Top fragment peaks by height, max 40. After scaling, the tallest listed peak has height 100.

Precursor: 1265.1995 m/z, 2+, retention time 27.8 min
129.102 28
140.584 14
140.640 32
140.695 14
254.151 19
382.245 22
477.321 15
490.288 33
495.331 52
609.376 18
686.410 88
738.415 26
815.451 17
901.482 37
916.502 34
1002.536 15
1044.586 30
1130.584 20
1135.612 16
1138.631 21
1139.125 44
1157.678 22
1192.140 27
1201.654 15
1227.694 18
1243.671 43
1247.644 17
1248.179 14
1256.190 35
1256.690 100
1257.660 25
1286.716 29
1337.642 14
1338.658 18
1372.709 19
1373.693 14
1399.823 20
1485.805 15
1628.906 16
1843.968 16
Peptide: GPVKINEYTQIELKTEPVTELK
ID confidence: 99%
Close rivals: nothing close
Cleavages seen: 17 of 21; Taxon: Methanococcus maripaludis; Observed mass: 2528.384 Da; Order taken from the database: G1-V3, P17-V18, T19-E20
Labelled peaks: 129.102 is y1-H2O; 254.151 is b3; 382.245 is b4; 477.321 is b5-H2O; 490.288 is y4; 495.331 is b5; 609.376 is b6; 686.410 is y6; 738.415 is b7; 815.451 is y7; 901.482 is b8; 916.502 is y8; 1002.536 is b9; 1044.586 is y9; 1130.584 is b10; 1135.612 is b20^2; 1138.631 is y19^2; 1139.125 is y19^2 iso1; 1157.678 is y10; 1192.140 is b21^2; 1227.694 is y21-H2O^2; 1243.671 is b11; 1256.190 is prec-H2O^2; 1256.690 is prec-NH3^2; 1286.716 is y11; 1372.709 is b12; 1399.823 is y12; 1485.805 is b13; 1628.906 is y14; 1843.968 is b16

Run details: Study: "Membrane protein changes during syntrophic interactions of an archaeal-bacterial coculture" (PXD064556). Species listed for the study: Nitratidesulfovibrio vulgaris str. Hildenborough and Methanococcus maripaludis S2. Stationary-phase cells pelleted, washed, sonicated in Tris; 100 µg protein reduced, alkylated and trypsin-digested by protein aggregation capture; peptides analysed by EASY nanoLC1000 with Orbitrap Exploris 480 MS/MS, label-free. The sample: treatment: monoculture; material: whole cells; medium: CCMA medium, anaerobic, 37 °C; time: stationary phase. Enzyme used for proteolysis: trypsin. The peptide ions were fragmented by HCD; the mass spectrometer was Orbitrap Exploris 480.